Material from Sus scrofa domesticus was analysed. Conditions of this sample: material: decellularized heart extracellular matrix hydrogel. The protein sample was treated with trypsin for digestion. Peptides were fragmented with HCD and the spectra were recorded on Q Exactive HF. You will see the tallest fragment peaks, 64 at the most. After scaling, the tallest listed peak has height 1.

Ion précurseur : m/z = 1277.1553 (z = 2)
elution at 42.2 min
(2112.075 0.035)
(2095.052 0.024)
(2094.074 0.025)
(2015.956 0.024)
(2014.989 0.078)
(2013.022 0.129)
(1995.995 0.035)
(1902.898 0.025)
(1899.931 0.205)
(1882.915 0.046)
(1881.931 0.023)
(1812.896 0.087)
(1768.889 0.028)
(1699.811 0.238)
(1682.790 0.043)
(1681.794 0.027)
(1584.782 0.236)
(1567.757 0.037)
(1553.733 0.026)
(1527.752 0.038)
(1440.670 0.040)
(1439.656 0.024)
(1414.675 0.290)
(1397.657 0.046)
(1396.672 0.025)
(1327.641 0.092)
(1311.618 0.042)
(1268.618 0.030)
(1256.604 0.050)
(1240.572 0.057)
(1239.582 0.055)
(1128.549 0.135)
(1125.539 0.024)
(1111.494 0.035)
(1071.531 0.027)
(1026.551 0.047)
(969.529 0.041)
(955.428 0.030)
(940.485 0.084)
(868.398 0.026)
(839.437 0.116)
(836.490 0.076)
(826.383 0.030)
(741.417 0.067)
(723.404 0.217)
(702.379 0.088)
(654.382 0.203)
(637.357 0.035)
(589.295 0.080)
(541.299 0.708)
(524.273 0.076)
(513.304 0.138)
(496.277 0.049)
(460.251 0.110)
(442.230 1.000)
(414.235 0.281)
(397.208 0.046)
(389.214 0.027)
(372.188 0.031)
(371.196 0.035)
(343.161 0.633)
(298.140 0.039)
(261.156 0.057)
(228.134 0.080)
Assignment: [Carbamidomethyl]-IGDVVLSIDGISAQGMTHLEAQNK (confidence 0.75)
Ion assignments: [(261.156, "y_2+"), (389.214, "y_3+"), (460.251, "y_4+"), (589.295, "y_5+"), (702.379, "y_6+"), (839.437, "y_7+"), (940.485, "y_8+"), (1071.531, "y_9+"), (1128.549, "y_10+"), (1256.604, "y_11+"), (1327.641, "y_12+"), (1414.675, "y_13+"), (1527.752, "y_14+"), (1584.782, "y_15+"), (1699.811, "y_16+"), (1812.896, "y_17+"), (1899.931, "y_18+"), (2013.022, "y_19+"), (2112.075, "y_20+"), (228.134, "b_2+"), (343.161, "b_3+"), (442.230, "b_4+"), (541.299, "b_5+"), (654.382, "b_6+"), (741.417, "b_7+"), (969.529, "b_9+"), (1026.551, "b_10+"), (372.188, "y_3-NH3+"), (1239.582, "y_11-NH3+"), (1396.672, "y_13-H2O+"), (1397.657, "y_13-NH3+"), (1567.757, "y_15-NH3+"), (1681.794, "y_16-H2O+"), (1682.790, "y_16-NH3+"), (1995.995, "y_19-NH3+"), (2095.052, "y_20-NH3+"), (723.404, "b_7-H2O+"), (836.490, "b_8-H2O+"), (414.235, "a_4+"), (513.304, "a_5+"), (371.196, "internal GDVV")]